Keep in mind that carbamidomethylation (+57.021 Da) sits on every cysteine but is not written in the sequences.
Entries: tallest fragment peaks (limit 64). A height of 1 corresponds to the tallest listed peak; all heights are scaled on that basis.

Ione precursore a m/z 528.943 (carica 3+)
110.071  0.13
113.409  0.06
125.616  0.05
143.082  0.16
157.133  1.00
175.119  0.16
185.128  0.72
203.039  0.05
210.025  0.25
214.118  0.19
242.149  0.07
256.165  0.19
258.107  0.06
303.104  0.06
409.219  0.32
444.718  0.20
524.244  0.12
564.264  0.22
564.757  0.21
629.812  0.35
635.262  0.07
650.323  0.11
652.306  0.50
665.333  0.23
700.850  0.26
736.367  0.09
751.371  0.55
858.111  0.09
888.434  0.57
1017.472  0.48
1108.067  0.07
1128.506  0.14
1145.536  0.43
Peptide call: LAAAIQEHVQDAYR (confidence 0.99)
Mods: none
Explained intensity: 90%
Backbone bonds with an ion: 12 of 13
Peak identities: a2 = 157.13, b2 = 185.13, y7 = 888.43, y6 = 751.37, y5 = 652.31, y8 = 1017.47, y9 = 1145.54, y10^2 = 629.81, y3 = 409.22, y12^2 = 700.85, y11^2 = 665.33, y9-18^2 = 564.26, y9-17^2 = 564.76, y7^2 = 444.72, b3 = 256.17, int AAA = 214.12, y1 = 175.12, int AA = 143.08, y9-17 = 1128.51, imm. H = 110.07, y4 = 524.24, y13^2 = 736.37, int IQ = 242.15, int QE = 258.11

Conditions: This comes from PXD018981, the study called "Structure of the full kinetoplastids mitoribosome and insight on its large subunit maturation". Species in the dataset: Leishmania tarentolae and Trypanosoma cruzi cruzi. The enzyme used for digestion was trypsin. The instrument used was Q Exactive.